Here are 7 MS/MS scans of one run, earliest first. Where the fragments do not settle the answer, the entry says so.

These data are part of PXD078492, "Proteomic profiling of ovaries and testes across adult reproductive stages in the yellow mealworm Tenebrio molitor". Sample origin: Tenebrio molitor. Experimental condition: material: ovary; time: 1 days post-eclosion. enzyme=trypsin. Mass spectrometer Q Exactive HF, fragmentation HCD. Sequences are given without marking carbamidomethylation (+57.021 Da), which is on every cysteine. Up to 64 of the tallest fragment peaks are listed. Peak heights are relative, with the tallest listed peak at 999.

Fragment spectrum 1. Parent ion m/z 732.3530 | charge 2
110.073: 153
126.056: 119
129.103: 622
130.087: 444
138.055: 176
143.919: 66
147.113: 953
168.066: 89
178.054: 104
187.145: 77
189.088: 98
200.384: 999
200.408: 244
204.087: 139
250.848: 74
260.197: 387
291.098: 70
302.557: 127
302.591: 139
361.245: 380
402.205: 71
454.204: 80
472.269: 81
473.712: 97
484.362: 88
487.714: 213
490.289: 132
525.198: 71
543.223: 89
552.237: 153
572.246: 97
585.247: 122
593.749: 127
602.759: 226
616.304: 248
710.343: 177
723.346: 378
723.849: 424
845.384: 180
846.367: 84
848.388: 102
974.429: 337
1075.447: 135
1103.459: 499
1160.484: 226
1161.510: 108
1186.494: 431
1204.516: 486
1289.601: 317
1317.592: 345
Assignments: 129.103: y1-H2O, 130.087: y1-NH3, 147.113: y1, 189.088: b2, 260.197: y2, 361.245: y3, 402.205: b4, 472.269: y4-H2O, 473.712: y8-NH3(2+), 487.714: b9(2+), 490.289: y4, 543.223: b10-H2O(2+), 552.237: b10(2+), 593.749: b11-H2O(2+), 602.759: b11(2+), 616.304: b6, 723.346: p-H2O(2+), 723.849: p-NH3(2+), 845.384: b8, 848.388: y7, 974.429: b9, 1103.459: b10, 1186.494: b11-H2O, 1204.516: b11, 1289.601: a12, 1317.592: b12
Shortlist:
* TSGRVDDNEETIK: almost certain, 99%

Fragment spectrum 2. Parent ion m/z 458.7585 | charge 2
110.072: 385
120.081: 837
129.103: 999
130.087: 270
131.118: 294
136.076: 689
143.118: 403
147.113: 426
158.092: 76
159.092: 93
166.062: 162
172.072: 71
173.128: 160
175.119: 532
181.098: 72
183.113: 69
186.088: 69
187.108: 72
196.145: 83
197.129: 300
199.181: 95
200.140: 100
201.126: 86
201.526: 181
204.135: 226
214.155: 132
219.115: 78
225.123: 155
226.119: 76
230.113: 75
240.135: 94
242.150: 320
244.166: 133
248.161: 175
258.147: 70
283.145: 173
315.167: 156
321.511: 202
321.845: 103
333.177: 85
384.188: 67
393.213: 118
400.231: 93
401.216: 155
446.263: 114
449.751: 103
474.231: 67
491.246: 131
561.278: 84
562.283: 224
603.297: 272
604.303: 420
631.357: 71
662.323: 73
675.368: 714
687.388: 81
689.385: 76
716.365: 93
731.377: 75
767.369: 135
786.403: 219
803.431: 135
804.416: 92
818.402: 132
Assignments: 129.103: y1-H2O, 130.087: y1-NH3, 147.113: y1, 187.108: y2-NH3, 204.135: y2, 214.155: a2, 225.123: b2-NH3, 242.150: b2, 315.167: y3-H2O, 333.177: y3, 446.263: y4, 449.751: p-H2O(2+), 675.368: y6
Shortlist:
* QLTQIEGK: highly likely, 85%
* LQTQIEGK: less likely, 10%

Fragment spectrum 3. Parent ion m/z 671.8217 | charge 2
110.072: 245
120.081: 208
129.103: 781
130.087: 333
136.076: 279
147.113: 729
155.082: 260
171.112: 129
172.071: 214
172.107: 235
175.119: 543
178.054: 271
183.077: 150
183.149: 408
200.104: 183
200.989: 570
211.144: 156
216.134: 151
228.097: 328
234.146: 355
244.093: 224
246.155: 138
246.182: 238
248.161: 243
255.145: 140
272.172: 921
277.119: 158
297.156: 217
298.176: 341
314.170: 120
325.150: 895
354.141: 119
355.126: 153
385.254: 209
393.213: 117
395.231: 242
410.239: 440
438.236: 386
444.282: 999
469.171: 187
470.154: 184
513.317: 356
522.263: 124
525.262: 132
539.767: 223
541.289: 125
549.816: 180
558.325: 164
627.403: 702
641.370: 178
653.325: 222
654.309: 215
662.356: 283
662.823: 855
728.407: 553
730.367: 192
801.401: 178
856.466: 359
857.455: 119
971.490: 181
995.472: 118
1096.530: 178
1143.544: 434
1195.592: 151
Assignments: 172.107: a2, 175.119: y1, 183.077: b2-NH3, 200.104: b2, 244.093: int(AGD), 255.145: y2-NH3, 272.172: y2, 354.141: b4-H2O, 355.126: b4-NH3, 385.254: y3, 469.171: b5-H2O, 470.154: b5-NH3, 513.317: y5, 641.370: y6, 662.823: p-H2O(2+), 728.407: y7, 856.466: y8, 971.490: y9, 1143.544: y11
Shortlist:
* QAGDDQSQGAIPR: almost certain, 99%

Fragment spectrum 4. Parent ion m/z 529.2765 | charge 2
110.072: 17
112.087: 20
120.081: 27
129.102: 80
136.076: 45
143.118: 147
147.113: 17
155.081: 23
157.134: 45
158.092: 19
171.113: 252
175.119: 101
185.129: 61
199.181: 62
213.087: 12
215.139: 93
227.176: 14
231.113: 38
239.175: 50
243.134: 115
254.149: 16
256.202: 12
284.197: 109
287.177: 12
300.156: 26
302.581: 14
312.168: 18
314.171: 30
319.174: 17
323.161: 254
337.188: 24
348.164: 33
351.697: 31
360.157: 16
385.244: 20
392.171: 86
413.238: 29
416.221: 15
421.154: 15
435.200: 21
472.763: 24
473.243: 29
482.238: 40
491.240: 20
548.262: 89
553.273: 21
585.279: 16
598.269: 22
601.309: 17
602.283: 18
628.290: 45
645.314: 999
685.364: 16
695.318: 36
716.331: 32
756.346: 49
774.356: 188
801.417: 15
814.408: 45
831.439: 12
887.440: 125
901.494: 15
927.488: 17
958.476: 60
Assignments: 112.087: imm R-NH3, 143.118: a2, 155.081: int(PG), 157.134: int(AI-CO), 158.092: y1-NH3, 171.113: b2, 175.119: y1, 185.129: int(AI), 215.139: int(IE-CO), 243.134: int(IE), 254.149: int(PGV), 256.202: a3, 284.197: b3, 314.171: int(AIE), 323.161: y6(2+), 385.244: a4, 392.171: y3, 413.238: b4, 491.240: y4, 548.262: y5, 628.290: y6-NH3, 645.314: y6, 756.346: y7-H2O, 774.356: y7, 887.440: y8, 958.476: y9
Shortlist:
* VAIEPGVGCR: almost certain, 99%

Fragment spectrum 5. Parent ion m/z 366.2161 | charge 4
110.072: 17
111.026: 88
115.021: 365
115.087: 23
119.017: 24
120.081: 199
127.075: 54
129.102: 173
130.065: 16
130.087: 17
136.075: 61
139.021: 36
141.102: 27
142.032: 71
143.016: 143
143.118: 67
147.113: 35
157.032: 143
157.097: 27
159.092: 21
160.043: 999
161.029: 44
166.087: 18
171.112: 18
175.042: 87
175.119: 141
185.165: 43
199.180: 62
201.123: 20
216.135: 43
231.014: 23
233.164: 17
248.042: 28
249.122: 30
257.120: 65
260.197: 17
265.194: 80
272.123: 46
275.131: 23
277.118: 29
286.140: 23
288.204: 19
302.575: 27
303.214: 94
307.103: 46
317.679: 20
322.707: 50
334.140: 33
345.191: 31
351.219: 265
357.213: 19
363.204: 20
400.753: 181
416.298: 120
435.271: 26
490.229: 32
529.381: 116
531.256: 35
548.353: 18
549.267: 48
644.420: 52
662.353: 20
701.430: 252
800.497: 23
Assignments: 120.081: imm F, 175.119: y1, 216.135: b2, 265.194: y4(2+), 272.123: int(VGD), 286.140: int(GDL), 303.214: y2, 322.707: y5(2+), 334.140: int(FEG), 345.191: b3-H2O, 351.219: y6(2+), 363.204: b3, 400.753: y7(2+), 416.298: y3, 529.381: y4, 531.256: b5-H2O, 549.267: b5, 662.353: b6, 701.430: y6, 800.497: y7
Shortlist:
* SKFEGLVGDLIKR: almost certain, 99%

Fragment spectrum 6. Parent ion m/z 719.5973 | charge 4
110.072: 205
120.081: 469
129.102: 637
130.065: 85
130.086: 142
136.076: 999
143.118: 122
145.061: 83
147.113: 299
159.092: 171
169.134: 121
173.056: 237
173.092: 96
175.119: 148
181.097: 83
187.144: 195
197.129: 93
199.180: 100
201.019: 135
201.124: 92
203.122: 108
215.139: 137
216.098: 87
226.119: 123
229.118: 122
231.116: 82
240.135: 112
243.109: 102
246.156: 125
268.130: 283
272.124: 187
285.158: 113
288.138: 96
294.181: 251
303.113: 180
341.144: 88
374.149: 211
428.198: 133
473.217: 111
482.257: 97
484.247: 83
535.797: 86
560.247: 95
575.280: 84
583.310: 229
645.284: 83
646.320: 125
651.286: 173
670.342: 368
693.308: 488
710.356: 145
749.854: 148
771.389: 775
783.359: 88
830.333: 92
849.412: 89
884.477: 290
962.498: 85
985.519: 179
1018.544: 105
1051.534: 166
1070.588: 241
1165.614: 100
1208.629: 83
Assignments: 120.081: imm F, 129.102: y1-H2O, 130.086: y1-NH3, 136.076: imm Y, 145.061: int(DG-CO), 147.113: y1, 169.134: int(PV-CO), 173.056: int(DG), 187.144: int(TL-CO), 197.129: int(PV), 215.139: int(TL), 243.109: int(GNA), 285.158: int(NAV), 294.181: y2, 303.113: b3, 374.149: b4, 473.217: b5, 482.257: y4, 560.247: b6, 583.310: y5, 670.342: y6, 771.389: y7, 884.477: y8, 985.519: y9, 1051.534: b11-H2O
Shortlist:
* MGNAVSPVAELNKDGDEYTLTSTSTFK: highly likely, 90%

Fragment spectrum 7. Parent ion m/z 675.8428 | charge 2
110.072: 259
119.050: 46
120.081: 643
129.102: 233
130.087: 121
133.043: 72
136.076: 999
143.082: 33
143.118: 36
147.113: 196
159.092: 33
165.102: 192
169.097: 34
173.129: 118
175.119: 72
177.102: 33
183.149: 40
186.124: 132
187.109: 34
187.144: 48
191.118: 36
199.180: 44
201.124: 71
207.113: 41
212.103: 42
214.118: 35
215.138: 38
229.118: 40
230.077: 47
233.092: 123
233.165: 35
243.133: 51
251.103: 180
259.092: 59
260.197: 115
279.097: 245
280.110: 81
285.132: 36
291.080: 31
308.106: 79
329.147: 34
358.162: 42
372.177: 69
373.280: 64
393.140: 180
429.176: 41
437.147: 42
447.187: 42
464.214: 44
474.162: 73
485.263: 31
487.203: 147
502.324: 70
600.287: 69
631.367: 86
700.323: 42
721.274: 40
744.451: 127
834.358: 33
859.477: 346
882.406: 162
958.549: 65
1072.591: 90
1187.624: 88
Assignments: 129.102: y1-H2O, 130.087: y1-NH3, 136.076: imm Y, 147.113: y1, 186.124: int(NV-CO), 201.124: int(DL-CO), 214.118: int(NV), 215.138: int(LE-CO), 229.118: int(DL), 230.077: int(DN), 243.133: int(LE), 251.103: a2, 259.092: int(EE), 260.197: y2, 279.097: b2, 329.147: int(DNV), 358.162: int(DLE), 372.177: int(LEE), 373.280: y3, 393.140: b3, 485.263: int(LEEI), 487.203: int(DLEE), 502.324: y4, 631.367: y5, 744.451: y6, 859.477: y7, 958.549: y8, 1072.591: y9, 1187.624: y10
Shortlist:
* YDNVDLEEIIK: about even, 50%
* YDNVDLEEILK: about even, 50%